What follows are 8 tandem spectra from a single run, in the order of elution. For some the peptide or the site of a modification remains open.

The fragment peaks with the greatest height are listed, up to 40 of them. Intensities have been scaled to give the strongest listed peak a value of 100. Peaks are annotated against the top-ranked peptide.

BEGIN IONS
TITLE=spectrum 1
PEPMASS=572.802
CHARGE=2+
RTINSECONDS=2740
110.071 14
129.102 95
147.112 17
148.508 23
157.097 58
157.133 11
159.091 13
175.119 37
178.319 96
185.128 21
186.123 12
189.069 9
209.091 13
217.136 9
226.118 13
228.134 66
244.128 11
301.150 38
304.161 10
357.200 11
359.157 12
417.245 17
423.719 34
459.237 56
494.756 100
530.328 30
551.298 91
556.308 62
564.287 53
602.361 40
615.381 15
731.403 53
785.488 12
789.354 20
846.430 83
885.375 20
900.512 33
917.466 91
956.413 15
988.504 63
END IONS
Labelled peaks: y1 +R (175.119), y2 +E (304.161), y3 +L (417.245), y5 +GK (602.361), y6 +E (731.403), y7 +D (846.430), y7++ (423.719), y8 +A (917.466), y8++ (459.237), y9 +A (988.504), y9++ (494.756), b1 +(carb)-L (157.097), b2 +A (228.134), y6-H2O++ (357.200), a1 (129.102), prec-NH3++ (564.287), internal GK (186.123)
Peptide: (carb)-LAADEGKLER, probability 0.90
Modified residues: carbamylation on the N-terminus; Formula: C47H81N15O18; Cleavages seen: 8 of 9; Residues the ladder does not order: G6-K7

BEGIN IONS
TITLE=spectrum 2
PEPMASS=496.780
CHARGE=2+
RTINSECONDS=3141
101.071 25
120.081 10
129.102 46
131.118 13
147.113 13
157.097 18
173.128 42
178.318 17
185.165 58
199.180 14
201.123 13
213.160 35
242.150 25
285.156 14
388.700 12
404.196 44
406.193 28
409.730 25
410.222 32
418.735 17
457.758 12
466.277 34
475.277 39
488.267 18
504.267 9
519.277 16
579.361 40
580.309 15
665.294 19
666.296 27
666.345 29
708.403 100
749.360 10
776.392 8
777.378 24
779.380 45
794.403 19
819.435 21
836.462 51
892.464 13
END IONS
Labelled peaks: y1 +K (147.113), y3 +YR (466.277), y4 +I (579.361), y5 +E (708.403), y6 +Q (836.462), y6++ (418.735), b1 +(carb)-L (157.097), b2 +Q (285.156), y6-NH3 (819.435), y6-H2O++ (409.730), y6-NH3++ (410.222), a1 (129.102), prec-NH3++ (488.267), imm. Q (101.071)
Peptide: (carb)-LQEIYRK, probability 0.90
Modified residues: carbamylation on the N-terminus; Formula: C44H73N13O13; Cleavages seen: 5 of 6; Residues the ladder does not order: Y5-R6

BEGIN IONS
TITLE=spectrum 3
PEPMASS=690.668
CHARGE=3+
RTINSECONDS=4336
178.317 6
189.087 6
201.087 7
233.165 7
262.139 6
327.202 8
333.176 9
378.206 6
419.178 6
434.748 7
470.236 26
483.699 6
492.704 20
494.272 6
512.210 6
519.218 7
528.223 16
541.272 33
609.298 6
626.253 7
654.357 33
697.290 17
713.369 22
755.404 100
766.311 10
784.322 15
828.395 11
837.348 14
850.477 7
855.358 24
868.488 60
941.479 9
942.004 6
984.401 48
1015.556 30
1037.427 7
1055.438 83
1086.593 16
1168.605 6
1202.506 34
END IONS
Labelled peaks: y2 +DK (262.139), y3 +A (333.176), y4 +H (470.236), y5 +A (541.272), y6 +L (654.357), y7 +T (755.404), y7++ (378.206), y8 +L (868.488), y8++ (434.748), y9 +F (1015.556), y10 +A (1086.593), b5 (512.210), b6 +N (626.253), b7 +A (697.290), b8 +S (784.322), b9 +A (855.358), b10 +E (984.401), b10++ (492.704), b11 +A (1055.438), b11++ (528.223), b12 +F (1202.506), y8-H2O (850.477), b8-H2O (766.311), b9-H2O (837.348), b9-H2O++ (419.178), b10-H2O++ (483.699), b11-H2O (1037.427), b11-H2O++ (519.218), a2 (189.087), internal AE (201.087)
Peptide: DTASHNASAEAFLTLAHADK, probability 0.99
Modified residues: none; Formula: C88H136N26O32; Cleavages seen: 14 of 19; Residues the ladder does not order: D1-H5, D19-K20

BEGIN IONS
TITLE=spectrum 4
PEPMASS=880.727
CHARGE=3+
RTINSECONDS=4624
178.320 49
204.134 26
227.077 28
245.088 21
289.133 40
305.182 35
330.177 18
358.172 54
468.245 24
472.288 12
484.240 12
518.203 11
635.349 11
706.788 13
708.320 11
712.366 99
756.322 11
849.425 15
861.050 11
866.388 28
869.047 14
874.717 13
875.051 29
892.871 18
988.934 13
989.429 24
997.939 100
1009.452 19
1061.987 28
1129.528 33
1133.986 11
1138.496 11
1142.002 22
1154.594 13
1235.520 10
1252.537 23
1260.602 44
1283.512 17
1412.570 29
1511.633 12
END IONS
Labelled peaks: y2 +GK (204.134), y3 +T (305.182), y4 +Y (468.245), y6 +PF (712.366), y7 +H (849.425), y8 +C(cam) (1009.452), y9 +E (1138.496), y10 +N (1252.537), y11 +C(cam) (1412.570), y11++ (706.788), y12 +V (1511.633), y12++ (756.322), y15++ +GTD (892.871), y17++ +PL (997.939), y18++ +K (1061.987), y19++ +C(cam) (1142.002), b2 +(carb)-SN (245.088), b3 +L (358.172), b4 +C(cam) (518.203), b10 (1129.528), y10-NH3 (1235.520), y17-H2O++ (988.934), y17-NH3++ (989.429), b2-H2O (227.077), a3 (330.177), prec-H2O+++ (874.717), prec-NH3+++ (875.051), internal C(cam)K (289.133), internal PLGTD (484.240)
Peptide: (carb)-SNLC(cam)KPLGTDVC(cam)NEC(cam)HPFYTGK, probability 0.90
Modified residues: carbamylation on the N-terminus, carbamidomethylation on C4, carbamidomethylation on C12 and carbamidomethylation on C15; Formula: C111H170N32O37S3; Cleavages seen: 15 of 21; Residues the ladder does not order: S1-N2, P6-L7, G8-D10, P17-F18, G21-K22

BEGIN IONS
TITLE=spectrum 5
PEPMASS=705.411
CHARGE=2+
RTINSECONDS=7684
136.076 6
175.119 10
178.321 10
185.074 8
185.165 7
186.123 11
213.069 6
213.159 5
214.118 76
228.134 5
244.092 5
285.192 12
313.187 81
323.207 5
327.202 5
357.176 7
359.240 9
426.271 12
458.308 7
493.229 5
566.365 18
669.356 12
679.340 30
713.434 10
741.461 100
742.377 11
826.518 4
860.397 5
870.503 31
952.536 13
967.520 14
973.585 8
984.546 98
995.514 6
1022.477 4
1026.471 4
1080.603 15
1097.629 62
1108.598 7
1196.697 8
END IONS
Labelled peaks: y1 +R (175.119), y3 +AI (359.240), y4 +V (458.308), y7 +PSV (741.461), y8 +E (870.503), y9 +N (984.546), y10 +L (1097.629), y11 +V (1196.697), b2 +(carb)-GI (214.118), b3 +V (313.187), b4 +L (426.271), b6 +NE (669.356), y9-NH3 (967.520), y10-NH3 (1080.603), a2 (186.123), a3 (285.192), internal IV-CO (185.165), internal IV (213.159), internal LN (228.134), internal NE (244.092), internal VLN (327.202), internal LNE (357.176)
Peptide: (carb)-GIVLNEPSVVAIR, probability 0.85
Modified residues: carbamylation on the N-terminus; Formula: C62H108N18O19; Cleavages seen: 8 of 12; Residues the ladder does not order: G1-I2, P7-V9, A11-I12

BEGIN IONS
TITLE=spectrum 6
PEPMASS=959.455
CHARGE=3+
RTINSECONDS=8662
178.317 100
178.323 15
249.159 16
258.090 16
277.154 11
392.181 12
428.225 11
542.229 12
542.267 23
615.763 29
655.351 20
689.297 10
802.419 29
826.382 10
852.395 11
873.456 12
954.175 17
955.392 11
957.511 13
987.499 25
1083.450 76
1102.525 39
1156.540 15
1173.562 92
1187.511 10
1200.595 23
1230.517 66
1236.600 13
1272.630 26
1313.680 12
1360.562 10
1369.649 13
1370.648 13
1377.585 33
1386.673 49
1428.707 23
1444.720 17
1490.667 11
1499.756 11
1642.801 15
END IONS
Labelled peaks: y4 (428.225), y5 +N (542.267), y6 +L (655.351), y7 +F (802.419), y8 +A (873.456), y9 +N (987.499), y10 +D (1102.525), y11 +A (1173.562), y12 +V (1272.630), y13 +N (1386.673), y14 +I (1499.756), y23++ (1236.600), b9 (955.392), b10 +Q (1083.450), b10++ (542.229), b11 +F (1230.517), b11++ (615.763), b12 +F (1377.585), b12++ (689.297), b13 +I (1490.667), b15++ +NV (852.395), y11-NH3 (1156.540), y13-NH3 (1369.649), b2-H2O (258.090), b12-NH3 (1360.562), y13-NH3 isotope (1370.648)
Peptide: (carb)-TMEPHSASAQFFINVADNAFLNHSGK, probability 0.85
Modified residues: carbamylation on the N-terminus; Formula: C126H186N36O40S; Cleavages seen: 15 of 25; Residues the ladder does not order: T1-E3, P4-A9, H23-K26

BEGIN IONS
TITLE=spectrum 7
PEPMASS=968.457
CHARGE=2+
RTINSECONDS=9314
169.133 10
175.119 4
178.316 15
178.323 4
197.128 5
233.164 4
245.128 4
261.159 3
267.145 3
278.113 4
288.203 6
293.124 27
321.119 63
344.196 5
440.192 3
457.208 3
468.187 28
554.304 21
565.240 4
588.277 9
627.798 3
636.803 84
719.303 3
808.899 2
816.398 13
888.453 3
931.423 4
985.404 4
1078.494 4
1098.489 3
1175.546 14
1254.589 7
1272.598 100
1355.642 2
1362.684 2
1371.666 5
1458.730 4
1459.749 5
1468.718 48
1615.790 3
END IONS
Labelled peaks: y1 +R (175.119), y2 +I (288.203), y4 +HE (554.304), y6 +FD (816.398), y7 +D (931.423), y8 +F (1078.494), y9 +P (1175.546), y9++ (588.277), y10 +P (1272.598), y10++ (636.803), y11 +V (1371.666), y12 +P (1468.718), y13 +F (1615.790), b3 +(carb)-GGY (321.119), b4 +F (468.187), b5 +P (565.240), y10-H2O (1254.589), y10-H2O++ (627.798), a3 (293.124), a4 (440.192), internal PV-CO (169.133), internal PV (197.128), internal FP (245.128), internal FPV (344.196), internal PPFD (457.208), internal PPFDFD (719.303)
Peptide: (carb)-GGYFPVPPFDFDHEIR, probability 0.90
Modified residues: carbamylation on the N-terminus; Formula: C92H122N22O25; Cleavages seen: 11 of 15; Residues the ladder does not order: G1-Y3, F11-D12, H13-E14

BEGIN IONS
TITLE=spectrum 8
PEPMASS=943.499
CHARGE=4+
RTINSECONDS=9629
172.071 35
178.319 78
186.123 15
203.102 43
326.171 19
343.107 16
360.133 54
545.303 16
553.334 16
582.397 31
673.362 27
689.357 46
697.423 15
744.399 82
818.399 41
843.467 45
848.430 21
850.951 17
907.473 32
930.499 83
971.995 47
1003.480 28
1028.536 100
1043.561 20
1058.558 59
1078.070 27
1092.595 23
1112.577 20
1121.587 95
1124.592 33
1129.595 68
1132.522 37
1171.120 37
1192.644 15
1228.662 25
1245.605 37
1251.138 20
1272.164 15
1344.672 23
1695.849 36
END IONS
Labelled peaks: y4 (545.303), y5 +Q (673.362), y6 +A (744.399), y7 +V (843.467), y8 +S (930.499), y9 +Q (1058.558), y10 +A (1129.595), y11 +V (1228.662), b1 +(carb)-Q (172.071), b3 +MG (360.133), b19++ (1121.587), b22++ +GML (1272.164), y10-NH3 (1112.577), b3-NH3 (343.107)
Peptide: (carb)-QMGVPVHINIEEIRKPELDGMLVAQSVAQQLER, probability 0.40

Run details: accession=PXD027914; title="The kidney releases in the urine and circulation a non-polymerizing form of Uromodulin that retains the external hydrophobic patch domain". Sample conditions: organism: Homo sapiens; method: Orbitrap Fusion Lumos, trypsin digest, EThcD. Digestion of the proteins employed trypsin. These are HCD spectra.